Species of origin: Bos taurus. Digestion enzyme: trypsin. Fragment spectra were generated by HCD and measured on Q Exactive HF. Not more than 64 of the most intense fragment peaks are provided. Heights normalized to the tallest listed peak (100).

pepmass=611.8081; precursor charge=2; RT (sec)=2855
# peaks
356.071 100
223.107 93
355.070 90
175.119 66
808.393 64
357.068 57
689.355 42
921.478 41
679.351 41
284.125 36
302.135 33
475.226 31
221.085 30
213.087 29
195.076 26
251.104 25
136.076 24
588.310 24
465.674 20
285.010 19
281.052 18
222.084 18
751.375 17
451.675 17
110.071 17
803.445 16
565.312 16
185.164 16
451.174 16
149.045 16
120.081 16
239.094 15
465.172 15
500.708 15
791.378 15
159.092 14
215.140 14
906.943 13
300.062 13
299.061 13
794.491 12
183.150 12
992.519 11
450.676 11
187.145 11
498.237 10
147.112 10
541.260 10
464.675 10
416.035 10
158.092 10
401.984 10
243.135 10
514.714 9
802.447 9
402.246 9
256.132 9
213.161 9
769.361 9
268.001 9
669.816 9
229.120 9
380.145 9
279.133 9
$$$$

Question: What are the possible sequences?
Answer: {"(ac)-TSALENYINR": "99%"}

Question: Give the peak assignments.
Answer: 136.08 [immonium Y], 158.09 [y1-NH3+], 175.12 [y1+], 213.09 [b2-H2O+], 284.13 [b3-H2O+], 302.14 [b3+], 402.25 [y3+], 565.31 [y4+], 679.35 [y5+], 791.38 [y6-NH3+], 808.39 [y6+], 921.48 [y7+], 992.52 [y8+]

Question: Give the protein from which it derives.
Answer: U6 snRNA-associated Sm-like protein LSm8 (LSM8, Q3ZCE0), residues 2 to 11.